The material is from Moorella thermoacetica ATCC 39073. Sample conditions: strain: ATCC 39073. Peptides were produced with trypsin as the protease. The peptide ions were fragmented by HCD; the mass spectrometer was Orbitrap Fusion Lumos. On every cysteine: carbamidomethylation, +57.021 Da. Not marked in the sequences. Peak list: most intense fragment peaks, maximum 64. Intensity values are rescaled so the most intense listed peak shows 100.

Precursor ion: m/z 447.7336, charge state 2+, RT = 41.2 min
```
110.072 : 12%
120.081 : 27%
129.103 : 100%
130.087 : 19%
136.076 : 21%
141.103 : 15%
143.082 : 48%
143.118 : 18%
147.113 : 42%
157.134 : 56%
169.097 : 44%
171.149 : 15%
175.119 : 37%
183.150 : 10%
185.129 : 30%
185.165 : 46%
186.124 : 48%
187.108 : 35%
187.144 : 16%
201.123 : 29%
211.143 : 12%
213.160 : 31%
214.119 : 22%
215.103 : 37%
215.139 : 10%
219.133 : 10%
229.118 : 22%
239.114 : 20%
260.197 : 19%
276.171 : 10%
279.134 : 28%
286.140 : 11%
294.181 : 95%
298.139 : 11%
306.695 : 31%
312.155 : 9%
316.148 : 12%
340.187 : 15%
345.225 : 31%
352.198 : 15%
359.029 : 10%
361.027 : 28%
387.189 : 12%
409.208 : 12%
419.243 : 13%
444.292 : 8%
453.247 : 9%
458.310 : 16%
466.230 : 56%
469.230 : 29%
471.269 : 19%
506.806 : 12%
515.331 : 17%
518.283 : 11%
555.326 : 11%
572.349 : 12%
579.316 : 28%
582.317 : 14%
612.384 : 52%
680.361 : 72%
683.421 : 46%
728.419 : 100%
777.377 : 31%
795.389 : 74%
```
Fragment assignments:
147.113 → y(1)+ +K
294.181 → y(2)+ +F
409.208 → y(3)+ +D
466.230 → y(4)+ +G
579.316 → y(5)+ +L
680.361 → y(6)+ +T
795.389 → y(7)+ +D
215.103 → b(2)+ +VD
316.148 → b(3)+ +T
129.103 → y(1)-H2O+
130.087 → y(1)-NH3+
276.171 → y(2)-H2O+
777.377 → y(7)-H2O+
298.139 → b(3)-H2O+
187.108 → a(2)+
286.140 → LGD internal
387.189 → DTLG internal
120.081 → imm. F
Peptide call: VDTLGDFK
Confidence in the match: firm
Next best: none
Modifications: none
Molecular formula: C40H63N9O14
Calculated monoisotopic mass: 893.4494 Da
Error: +3.6 ppm
Backbone bonds with an ion: 7 of 7
Observed mass: 893.453 Da
Residues whose order the peaks leave open: none